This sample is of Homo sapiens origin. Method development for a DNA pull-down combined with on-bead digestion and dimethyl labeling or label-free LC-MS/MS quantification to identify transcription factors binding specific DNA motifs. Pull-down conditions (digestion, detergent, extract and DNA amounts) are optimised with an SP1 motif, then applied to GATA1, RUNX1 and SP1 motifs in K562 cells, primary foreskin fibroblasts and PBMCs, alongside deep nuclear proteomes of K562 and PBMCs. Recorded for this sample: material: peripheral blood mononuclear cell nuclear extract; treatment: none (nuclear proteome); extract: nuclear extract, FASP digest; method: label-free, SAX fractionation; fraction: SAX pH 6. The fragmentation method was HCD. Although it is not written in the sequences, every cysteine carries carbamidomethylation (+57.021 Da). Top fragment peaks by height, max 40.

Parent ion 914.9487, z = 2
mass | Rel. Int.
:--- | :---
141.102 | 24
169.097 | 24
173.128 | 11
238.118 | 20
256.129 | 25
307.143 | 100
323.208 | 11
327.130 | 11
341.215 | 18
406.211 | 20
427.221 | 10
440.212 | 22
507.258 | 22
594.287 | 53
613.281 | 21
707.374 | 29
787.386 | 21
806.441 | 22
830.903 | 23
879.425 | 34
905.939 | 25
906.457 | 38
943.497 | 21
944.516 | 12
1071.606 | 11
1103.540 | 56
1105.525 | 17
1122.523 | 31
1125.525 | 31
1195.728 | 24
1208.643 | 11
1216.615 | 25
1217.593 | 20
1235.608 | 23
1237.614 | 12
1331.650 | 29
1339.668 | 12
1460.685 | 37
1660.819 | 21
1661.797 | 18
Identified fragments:
mz,ion
307.143,y2 +CK
406.211,y3 +V
507.258,y4 +T
594.287,y5 +S
707.374,y6 +L
806.441,y7 +V
943.497,y8 +H
1103.540,y9 +C
1216.615,y10 +I
1331.650,y11 +D
1460.685,y12 +E
787.386,y13²⁺ +I
830.903,y14²⁺ +S
879.425,y15²⁺ +P
169.097,b2 +AP
256.129,b3 +S
613.281,b6 +IED
1122.523,b10
1235.608,b11 +L
238.118,b3-H2O
1217.593,b11-H2O
141.102,a2
905.939,prec-H2O²⁺
Proposed peptide: APSIEDICHVLSTVCK
Posterior probability: 99%
Calculated monoisotopic mass: 1827.8859 Da
Error: -1.7 ppm
Cleavages seen: 14 of 15
Precursor neutral mass: 1827.883 Da
Stretches of unproven order: C15-K16